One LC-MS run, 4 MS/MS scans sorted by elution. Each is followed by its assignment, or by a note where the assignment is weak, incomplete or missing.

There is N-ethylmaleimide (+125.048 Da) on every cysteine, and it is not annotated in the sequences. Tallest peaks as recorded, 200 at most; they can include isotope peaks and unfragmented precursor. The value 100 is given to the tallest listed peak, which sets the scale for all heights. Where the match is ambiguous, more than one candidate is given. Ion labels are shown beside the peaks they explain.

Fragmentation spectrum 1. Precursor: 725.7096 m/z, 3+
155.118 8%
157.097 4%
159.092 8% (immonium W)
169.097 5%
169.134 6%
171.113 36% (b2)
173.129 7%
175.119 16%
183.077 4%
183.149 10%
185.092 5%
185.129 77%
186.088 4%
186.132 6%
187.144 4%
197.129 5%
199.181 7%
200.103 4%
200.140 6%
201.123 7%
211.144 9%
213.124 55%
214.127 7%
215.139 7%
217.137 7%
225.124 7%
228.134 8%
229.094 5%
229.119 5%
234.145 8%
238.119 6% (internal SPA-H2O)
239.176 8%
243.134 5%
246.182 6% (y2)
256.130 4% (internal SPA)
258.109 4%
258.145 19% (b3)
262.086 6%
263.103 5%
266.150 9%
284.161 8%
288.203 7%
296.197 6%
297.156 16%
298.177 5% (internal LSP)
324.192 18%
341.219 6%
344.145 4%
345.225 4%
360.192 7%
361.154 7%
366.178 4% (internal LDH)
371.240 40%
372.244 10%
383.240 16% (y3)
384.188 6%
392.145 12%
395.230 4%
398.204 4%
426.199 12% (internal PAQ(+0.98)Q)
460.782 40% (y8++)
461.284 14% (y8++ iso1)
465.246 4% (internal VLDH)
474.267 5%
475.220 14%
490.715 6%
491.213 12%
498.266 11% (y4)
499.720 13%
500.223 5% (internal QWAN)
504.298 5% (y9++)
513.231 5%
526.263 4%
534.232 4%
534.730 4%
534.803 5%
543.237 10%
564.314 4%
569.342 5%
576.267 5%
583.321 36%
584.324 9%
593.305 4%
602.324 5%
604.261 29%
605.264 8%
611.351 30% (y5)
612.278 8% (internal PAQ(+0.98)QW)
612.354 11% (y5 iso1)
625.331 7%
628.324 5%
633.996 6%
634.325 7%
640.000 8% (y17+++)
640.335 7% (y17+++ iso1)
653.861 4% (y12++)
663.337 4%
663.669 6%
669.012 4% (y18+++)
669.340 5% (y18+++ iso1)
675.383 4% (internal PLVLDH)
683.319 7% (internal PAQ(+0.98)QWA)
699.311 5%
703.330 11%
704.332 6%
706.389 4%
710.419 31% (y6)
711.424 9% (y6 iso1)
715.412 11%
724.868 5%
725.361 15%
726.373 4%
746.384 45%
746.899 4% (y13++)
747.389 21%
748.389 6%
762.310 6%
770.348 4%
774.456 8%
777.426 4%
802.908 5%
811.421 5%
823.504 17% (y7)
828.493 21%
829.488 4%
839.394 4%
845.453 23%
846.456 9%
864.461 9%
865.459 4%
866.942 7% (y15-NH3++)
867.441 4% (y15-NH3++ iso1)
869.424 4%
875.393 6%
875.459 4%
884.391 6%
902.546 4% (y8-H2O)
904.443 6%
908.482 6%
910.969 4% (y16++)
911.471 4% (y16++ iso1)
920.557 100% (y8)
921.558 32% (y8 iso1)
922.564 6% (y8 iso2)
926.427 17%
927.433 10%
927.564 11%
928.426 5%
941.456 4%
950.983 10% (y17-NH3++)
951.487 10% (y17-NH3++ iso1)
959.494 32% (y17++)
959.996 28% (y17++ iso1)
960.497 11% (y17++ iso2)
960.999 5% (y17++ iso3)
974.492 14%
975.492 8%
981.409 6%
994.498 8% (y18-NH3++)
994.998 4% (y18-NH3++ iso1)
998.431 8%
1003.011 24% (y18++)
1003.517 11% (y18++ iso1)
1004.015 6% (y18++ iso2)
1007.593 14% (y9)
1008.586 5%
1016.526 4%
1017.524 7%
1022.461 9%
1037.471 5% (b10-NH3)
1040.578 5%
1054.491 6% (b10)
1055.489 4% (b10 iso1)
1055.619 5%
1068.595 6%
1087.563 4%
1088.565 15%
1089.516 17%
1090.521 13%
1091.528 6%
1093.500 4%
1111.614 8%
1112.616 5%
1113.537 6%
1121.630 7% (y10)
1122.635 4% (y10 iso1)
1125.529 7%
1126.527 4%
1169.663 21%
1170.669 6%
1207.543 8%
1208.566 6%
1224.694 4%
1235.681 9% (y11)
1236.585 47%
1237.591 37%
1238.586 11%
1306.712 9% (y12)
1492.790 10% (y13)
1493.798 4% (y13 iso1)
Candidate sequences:
1) GLSPAQ(+0.98)QWANNSPLVLDHVK (confidence 50%)
2) GLSPAQQ(+0.98)WANNSPLVLDHVK (confidence 45%)
Taxon: Drosophila melanogaster
Precursor neutral mass: 2174.107 Da

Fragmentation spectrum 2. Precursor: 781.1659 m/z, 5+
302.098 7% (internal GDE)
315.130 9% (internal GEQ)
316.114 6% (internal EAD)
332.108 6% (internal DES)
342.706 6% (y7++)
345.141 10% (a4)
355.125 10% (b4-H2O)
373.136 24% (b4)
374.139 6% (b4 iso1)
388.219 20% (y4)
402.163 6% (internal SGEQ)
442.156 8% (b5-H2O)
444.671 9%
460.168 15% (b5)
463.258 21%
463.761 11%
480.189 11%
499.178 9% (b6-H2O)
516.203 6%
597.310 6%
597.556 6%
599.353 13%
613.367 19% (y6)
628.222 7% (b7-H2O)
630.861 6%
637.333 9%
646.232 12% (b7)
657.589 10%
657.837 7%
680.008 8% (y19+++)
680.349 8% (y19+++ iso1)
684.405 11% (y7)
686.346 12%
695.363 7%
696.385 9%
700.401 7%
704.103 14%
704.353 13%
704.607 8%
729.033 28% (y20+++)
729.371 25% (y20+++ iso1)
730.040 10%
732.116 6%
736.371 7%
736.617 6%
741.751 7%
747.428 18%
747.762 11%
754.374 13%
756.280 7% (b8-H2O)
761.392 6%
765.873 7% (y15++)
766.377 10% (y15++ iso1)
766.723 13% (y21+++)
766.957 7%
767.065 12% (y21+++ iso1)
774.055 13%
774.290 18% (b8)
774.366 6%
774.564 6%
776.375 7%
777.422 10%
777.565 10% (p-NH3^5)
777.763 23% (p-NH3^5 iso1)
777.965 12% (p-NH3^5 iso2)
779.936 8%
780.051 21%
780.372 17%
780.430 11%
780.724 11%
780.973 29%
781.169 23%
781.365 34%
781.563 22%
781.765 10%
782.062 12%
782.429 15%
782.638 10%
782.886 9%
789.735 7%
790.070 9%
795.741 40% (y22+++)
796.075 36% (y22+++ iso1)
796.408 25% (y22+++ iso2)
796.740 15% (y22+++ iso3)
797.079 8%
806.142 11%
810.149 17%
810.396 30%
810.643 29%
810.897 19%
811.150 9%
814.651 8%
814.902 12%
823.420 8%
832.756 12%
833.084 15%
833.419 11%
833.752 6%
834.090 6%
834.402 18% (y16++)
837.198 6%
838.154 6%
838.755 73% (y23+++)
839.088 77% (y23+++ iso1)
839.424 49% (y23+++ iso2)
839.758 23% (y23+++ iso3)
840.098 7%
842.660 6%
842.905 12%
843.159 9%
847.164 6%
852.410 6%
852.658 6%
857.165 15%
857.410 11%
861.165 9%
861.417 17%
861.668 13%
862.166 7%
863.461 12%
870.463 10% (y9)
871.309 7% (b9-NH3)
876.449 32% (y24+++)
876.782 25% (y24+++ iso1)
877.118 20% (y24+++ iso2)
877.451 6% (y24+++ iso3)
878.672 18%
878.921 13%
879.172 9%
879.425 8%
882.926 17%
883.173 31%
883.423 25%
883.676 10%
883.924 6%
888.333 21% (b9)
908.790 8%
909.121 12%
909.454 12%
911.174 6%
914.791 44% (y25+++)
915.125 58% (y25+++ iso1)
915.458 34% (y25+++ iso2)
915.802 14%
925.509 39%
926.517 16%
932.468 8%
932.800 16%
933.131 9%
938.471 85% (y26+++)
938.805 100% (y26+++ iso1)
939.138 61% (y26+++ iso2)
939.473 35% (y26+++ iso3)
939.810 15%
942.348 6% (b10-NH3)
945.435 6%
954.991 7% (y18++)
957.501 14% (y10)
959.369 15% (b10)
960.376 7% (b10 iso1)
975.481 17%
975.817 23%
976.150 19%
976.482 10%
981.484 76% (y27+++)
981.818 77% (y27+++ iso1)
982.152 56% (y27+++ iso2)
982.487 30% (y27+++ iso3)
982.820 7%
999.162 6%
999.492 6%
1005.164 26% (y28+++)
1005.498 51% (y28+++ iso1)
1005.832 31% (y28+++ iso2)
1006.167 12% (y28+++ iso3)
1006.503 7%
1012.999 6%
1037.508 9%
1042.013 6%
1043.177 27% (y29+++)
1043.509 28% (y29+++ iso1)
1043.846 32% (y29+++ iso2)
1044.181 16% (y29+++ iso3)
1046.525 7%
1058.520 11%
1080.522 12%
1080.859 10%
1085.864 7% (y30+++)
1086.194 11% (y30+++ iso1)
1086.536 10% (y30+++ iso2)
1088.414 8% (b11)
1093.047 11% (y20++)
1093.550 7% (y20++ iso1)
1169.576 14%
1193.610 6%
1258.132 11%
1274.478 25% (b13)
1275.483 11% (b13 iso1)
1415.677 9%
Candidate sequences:
1) AGDESGEQNAEADIESLFEKLHSDKNESGEAPKPGSK picked at isotope +1 (confidence 99%)
PTMs: none
Bond coverage: 22 of 36
Taxon: Drosophila melanogaster
Precursor neutral mass: 3900.793 Da (M+1 peak)

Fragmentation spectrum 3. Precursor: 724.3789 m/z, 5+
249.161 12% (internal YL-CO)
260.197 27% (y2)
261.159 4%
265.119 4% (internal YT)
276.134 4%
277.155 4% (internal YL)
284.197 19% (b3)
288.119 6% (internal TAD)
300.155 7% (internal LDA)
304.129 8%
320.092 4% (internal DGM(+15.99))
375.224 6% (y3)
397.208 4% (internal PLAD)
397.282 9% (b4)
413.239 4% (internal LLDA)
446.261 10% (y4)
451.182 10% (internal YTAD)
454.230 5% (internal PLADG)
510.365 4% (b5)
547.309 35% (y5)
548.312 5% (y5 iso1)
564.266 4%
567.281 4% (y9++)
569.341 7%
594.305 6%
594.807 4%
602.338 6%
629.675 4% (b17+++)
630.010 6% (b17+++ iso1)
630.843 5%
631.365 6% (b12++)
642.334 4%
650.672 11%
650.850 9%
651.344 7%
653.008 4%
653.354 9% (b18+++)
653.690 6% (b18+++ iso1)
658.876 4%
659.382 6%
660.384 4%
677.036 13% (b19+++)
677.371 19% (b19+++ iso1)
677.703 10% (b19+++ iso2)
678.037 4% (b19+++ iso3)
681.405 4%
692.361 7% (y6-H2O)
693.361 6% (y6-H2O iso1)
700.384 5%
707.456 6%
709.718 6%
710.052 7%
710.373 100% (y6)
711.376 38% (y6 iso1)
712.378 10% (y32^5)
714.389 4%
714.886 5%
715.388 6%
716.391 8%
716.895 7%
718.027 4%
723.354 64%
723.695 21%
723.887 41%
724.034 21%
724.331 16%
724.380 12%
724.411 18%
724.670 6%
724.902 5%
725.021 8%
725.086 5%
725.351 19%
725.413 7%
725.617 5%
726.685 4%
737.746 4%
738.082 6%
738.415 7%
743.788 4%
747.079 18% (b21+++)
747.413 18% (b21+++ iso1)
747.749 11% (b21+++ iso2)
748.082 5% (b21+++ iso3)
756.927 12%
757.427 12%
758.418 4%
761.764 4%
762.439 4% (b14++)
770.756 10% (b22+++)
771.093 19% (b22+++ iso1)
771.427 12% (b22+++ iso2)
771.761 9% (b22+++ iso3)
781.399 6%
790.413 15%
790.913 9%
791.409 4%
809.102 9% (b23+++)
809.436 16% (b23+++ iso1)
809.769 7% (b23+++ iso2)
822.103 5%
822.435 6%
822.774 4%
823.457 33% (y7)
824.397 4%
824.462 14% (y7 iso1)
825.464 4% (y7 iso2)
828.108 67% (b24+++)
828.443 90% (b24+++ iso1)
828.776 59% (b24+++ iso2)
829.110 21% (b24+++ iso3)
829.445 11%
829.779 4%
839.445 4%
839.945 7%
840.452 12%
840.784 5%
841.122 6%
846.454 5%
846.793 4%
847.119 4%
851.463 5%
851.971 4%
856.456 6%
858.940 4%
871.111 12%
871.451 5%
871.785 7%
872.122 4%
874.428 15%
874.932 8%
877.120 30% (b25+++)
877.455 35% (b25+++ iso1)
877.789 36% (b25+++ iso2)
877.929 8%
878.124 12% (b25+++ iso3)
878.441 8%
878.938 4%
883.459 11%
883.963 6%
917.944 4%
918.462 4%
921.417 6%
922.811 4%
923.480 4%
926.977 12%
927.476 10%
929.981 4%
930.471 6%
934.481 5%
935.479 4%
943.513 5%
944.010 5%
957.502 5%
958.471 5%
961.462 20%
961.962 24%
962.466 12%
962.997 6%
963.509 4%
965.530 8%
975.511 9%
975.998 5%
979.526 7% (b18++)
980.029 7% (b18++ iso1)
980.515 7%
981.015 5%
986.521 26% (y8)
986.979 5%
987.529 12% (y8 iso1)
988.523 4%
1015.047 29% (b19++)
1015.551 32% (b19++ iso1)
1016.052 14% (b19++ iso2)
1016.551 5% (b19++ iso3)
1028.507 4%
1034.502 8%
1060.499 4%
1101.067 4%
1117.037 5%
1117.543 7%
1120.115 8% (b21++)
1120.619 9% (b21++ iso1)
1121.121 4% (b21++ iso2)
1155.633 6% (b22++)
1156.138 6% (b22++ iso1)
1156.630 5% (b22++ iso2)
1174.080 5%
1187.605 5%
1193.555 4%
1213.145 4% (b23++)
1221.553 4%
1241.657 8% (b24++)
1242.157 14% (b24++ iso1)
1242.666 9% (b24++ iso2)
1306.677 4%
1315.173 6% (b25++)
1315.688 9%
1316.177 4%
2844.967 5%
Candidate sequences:
1) GILLLDASNKVHVYPEHAAPLADGM(+15.99)YLYTADLK picked at isotope +3 (confidence 99%)
PTMs: oxidation on M25
Bond coverage: 20 of 32
Precursor neutral mass: 3616.858 Da (M+3 peak)

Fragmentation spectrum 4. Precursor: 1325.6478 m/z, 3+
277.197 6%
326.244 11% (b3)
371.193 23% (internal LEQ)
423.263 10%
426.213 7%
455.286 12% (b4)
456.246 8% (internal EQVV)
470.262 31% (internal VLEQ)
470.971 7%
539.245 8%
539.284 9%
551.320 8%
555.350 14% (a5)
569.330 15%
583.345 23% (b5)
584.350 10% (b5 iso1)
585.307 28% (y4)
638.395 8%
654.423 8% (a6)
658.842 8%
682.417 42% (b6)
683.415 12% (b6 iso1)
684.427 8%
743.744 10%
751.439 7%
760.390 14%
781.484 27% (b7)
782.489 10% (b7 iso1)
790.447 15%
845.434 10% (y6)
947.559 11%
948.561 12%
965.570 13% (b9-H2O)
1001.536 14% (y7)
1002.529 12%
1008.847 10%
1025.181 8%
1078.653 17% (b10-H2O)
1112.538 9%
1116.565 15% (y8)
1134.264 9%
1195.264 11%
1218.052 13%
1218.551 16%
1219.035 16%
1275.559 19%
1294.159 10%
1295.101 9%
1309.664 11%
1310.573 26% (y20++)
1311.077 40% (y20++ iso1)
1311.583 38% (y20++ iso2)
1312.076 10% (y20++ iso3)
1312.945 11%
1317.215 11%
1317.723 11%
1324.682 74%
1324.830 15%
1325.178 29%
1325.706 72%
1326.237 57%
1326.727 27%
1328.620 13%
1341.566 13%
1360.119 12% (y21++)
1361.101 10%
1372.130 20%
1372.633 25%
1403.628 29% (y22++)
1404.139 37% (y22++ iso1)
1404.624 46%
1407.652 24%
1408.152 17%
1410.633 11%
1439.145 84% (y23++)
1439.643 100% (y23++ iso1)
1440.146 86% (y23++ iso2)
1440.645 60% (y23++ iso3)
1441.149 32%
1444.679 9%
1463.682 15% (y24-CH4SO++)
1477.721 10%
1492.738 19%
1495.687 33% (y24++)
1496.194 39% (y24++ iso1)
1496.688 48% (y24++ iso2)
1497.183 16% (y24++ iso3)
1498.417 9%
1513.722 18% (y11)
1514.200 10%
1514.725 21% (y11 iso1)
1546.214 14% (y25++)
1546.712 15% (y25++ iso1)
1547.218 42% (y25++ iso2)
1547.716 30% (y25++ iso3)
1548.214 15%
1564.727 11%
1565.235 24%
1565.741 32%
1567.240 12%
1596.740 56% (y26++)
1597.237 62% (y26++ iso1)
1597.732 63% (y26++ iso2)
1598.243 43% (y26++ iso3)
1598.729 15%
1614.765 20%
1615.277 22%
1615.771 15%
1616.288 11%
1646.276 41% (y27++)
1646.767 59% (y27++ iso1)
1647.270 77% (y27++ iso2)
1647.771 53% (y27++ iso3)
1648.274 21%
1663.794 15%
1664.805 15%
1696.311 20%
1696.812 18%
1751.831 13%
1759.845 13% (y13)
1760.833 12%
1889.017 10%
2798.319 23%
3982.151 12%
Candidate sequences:
1) LVLEQVVTTIASVADTCESEFVAYYDRLM(+15.99)PCLK picked at isotope +2 (confidence 99%)
PTMs: oxidation on M29
Bond coverage: 17 of 32
Taxon: Drosophila melanogaster
Precursor neutral mass: 3973.922 Da (M+2 peak)

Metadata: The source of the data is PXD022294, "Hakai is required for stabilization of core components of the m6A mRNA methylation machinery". Source organism: Drosophila melanogaster. Conditions of this sample: strain: S2R+; material: cells; genotype: control knockdown (lacZ dsRNA). Proteolytic enzyme: trypsin. Data were collected with HCD fragmentation on Q Exactive Plus.